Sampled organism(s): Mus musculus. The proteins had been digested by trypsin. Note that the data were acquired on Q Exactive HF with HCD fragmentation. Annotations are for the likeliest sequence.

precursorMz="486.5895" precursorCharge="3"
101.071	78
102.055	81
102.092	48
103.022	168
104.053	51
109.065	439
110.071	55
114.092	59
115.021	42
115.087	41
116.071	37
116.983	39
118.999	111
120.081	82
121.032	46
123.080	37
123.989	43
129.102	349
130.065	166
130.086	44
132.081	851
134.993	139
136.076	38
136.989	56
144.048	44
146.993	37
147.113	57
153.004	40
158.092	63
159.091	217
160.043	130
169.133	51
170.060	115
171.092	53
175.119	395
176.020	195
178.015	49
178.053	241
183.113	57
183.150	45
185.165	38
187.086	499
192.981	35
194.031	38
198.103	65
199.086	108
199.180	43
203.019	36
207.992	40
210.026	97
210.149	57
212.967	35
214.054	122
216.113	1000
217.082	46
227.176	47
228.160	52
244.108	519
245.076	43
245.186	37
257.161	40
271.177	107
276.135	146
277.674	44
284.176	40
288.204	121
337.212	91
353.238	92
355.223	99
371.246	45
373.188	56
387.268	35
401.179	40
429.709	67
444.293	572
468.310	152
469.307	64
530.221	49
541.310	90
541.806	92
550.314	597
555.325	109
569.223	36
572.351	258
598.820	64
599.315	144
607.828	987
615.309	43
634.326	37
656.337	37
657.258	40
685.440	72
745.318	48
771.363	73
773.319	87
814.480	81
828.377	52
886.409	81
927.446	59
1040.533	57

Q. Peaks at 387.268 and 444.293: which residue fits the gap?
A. Delta = 57.025; match: glycine (G) (residue mass 57.021).

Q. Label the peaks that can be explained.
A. 175.119 y1 +R, 288.204 y2 +L, 387.268 y3 +V, 444.293 y4 +G, 572.351 y5 +Q, 685.440 y6 +L, 814.480 y7 +E, 550.314 y9²⁺ +ER, 607.828 y10²⁺ +D, 244.108 b2 +GW, 773.319 b6, 886.409 b7 +L, 158.092 y1-NH3, 271.177 y2-NH3, 555.325 y5-NH3, 541.310 y9-H2O²⁺, 541.806 y9-NH3²⁺, 598.820 y10-H2O²⁺, 599.315 y10-NH3²⁺, 216.113 a2, 217.082 DE-CO internal, 245.076 DE internal, 401.179 DER internal, 530.221 DERE internal, 101.071 immonium Q, 102.055 immonium E, 159.091 immonium W

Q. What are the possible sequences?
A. GWDERELQGVLR 99%

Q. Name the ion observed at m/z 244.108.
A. m/z 244.108 represents b2, namely the first 2 residues (GW), charge 1+.

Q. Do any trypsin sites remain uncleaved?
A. Missed cleavages: 1; C-terminal to R5.

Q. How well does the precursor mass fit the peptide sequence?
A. The calculated m/z is 486.5880, so the error is +3.0 ppm.

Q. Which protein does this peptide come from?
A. Dipeptidase 3 (Dpep3, Q9DA79), residues 384 to 395.